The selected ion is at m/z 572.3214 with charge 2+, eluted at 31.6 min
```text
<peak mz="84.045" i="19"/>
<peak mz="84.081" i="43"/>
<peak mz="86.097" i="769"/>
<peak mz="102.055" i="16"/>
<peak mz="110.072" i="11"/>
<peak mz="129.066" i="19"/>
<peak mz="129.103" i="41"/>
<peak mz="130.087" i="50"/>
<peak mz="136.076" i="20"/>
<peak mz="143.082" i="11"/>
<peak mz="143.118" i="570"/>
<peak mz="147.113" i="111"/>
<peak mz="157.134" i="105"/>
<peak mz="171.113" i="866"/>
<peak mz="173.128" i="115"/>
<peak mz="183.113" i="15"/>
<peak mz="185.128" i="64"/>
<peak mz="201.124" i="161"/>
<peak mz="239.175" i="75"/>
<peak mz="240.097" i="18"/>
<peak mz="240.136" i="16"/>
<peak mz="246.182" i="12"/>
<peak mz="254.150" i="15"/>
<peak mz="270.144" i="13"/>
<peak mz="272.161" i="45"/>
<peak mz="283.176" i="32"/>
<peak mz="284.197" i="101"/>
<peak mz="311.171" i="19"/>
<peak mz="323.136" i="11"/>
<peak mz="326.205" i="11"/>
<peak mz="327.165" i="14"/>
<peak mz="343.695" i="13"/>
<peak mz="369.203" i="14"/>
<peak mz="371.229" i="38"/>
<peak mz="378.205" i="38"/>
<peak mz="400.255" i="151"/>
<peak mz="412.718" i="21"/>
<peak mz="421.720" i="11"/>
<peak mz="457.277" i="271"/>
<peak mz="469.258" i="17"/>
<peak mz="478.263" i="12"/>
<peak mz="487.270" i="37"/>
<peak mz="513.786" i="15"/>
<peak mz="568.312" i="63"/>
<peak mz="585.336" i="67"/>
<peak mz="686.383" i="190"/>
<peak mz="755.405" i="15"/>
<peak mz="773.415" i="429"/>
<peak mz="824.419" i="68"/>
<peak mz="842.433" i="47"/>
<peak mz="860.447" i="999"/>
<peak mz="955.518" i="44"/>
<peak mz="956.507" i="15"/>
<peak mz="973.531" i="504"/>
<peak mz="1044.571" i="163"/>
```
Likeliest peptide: VAISSTQGPGVK
Reliability: toss-up
Other contenders: VALSSTQGPGVK - toss-up
The I/L forms fit the peaks equally well.
Annotation, assuming the first:
* 860.447 = y9
* 171.113 = b2
* 86.097 = immonium L/I
* 143.118 = a2
* 973.531 = y10
* 773.415 = y8
* 457.277 = y5
* 686.383 = y7
* 1044.571 = y11
* 201.124 = internal-IS
* 400.255 = y4
* 173.128 = internal-IS-CO
* 147.113 = y1
* 157.134 = internal-AI-CO
* 284.197 = b3
* 824.419 = b9-NH3
* 585.336 = y6
* 185.128 = internal-AI
* 568.312 = y6-NH3
* 130.087 = y1-NH3
* 842.433 = y9-H2O
* 272.161 = internal-AIS
* 955.518 = y10-H2O
* 84.081 = immonium K-NH3
* 129.103 = y1-H2O
* 371.229 = b4
* 378.205 = y8-H2O 2+
* 487.270 = y10 2+
* 84.045 = immonium Q-NH3
* 311.171 = internal-GPGV
* 183.113 = internal-IS-H2O
* 254.150 = internal-PGV
* 513.786 = y11-H2O 2+
* 755.405 = y8-H2O
* 956.507 = y10-NH3
* 343.695 = y7 2+
* 246.182 = y2
* 478.263 = y10-H2O 2+
* 421.720 = y9-H2O 2+

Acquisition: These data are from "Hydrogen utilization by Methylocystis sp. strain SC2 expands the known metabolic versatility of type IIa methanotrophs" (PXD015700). The sample under study is from Methylocystis hydrogenophila. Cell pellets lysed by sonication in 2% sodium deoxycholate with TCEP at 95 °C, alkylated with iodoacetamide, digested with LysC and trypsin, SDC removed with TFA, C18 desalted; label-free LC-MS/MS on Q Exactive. Experimental condition: strain: SC2; material: cells. Digest: trypsin. Instrument | Q Exactive.